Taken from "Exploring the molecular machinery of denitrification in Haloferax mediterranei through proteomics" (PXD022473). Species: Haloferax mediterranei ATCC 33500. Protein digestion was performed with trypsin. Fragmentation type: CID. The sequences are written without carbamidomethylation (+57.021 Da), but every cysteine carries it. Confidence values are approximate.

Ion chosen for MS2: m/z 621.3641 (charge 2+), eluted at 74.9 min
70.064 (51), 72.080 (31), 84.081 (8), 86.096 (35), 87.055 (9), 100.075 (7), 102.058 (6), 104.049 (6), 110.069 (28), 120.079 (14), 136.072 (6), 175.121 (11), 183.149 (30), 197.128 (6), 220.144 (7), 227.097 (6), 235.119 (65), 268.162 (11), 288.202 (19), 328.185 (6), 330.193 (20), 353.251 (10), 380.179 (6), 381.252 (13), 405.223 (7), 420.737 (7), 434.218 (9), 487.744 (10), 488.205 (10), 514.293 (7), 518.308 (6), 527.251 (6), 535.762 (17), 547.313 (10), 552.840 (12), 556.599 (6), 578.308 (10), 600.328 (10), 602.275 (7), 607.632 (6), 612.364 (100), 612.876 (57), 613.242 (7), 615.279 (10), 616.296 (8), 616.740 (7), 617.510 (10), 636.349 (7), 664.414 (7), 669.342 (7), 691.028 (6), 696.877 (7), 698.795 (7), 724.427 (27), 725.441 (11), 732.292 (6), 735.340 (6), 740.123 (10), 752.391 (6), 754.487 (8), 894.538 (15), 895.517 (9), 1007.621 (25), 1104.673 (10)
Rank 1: HPLGIPIPELR - 0.90
Elemental formula: C58H96N16O14
Calculated monoisotopic mass: 1240.7292 Da
Mass error: -12.5 ppm
Bond coverage: 8 of 10
Precursor neutral mass: 1240.714 Da
Stretches of unproven order: P6-I7, P8-E9
Interpreted peaks:
  612.364 prec-H2O 2+
  235.119 b2
  70.064 imm P
  86.096 imm L/I
  110.069 imm H
  724.427 y6
  1007.621 y9
  330.193 b3-H2O
  288.202 y2
  894.538 y8
  552.840 y10 2+
  175.121 y1
  268.162 internal PLG
  1104.673 y10
  405.223 b4
  514.293 y4
  518.308 b5